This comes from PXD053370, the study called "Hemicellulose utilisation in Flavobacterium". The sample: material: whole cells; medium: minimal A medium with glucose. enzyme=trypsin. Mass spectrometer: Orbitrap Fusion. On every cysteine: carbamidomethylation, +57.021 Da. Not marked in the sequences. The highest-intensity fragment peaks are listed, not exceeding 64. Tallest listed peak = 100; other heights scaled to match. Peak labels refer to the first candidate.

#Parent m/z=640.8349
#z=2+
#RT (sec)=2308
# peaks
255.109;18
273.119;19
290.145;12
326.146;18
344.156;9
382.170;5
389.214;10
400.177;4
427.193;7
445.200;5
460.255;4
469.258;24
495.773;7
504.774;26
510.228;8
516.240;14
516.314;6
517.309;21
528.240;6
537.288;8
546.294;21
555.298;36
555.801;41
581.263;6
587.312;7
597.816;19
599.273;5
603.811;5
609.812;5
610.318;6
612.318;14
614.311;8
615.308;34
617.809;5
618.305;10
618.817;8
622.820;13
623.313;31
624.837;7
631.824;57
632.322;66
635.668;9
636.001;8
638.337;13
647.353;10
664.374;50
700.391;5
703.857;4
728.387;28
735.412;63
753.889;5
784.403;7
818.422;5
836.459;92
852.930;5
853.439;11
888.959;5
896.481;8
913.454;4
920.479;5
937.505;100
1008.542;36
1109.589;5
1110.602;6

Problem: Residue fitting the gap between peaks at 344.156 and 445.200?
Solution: Spacing 101.044 -> threonine (T), residue mass 101.048.

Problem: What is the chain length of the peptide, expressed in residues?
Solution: Residue count: 12.

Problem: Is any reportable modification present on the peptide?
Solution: No reportable modification.

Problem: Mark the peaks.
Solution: 255.109 is b3-H2O, 273.119 is b3, 290.145 is y2, 326.146 is b4-H2O, 344.156 is b4, 389.214 is y3, 427.193 is b5-H2O, 445.200 is b5, 460.255 is y8-H2O^2, 469.258 is y8^2, 495.773 is y9-H2O^2, 504.774 is y9^2, 517.309 is y4, 528.240 is b6-H2O, 546.294 is y10-H2O^2, 555.298 is y10^2, 555.801 is y10^2 M+1, 599.273 is b7-H2O, 603.811 is y11-NH3^2, 612.318 is y11^2, 631.824 is parent-H2O^2, 632.322 is parent-NH3^2, 647.353 is y5-NH3, 664.374 is y5, 735.412 is y6, 836.459 is y7, 920.479 is y8-NH3, 937.505 is y8, 1008.542 is y9, 1109.589 is y10, 1110.602 is y10 M+1

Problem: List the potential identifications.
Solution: GNTATTAFKVDR
Estimated confidence: 90%
Lower-ranked matches: none close

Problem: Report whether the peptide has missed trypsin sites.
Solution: The peptide has 1, after K9.

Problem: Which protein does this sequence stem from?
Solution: Lipid-binding protein (NU08_0196, A0A444W4E3, Flavobacterium anhuiense), residues 144 to 155 (other genes whose proteins hold it: 1).

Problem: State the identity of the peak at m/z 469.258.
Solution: Ion y8^2 is the peak at m/z 469.258: the last 8 residues (TTAFKVDR), charge 2+.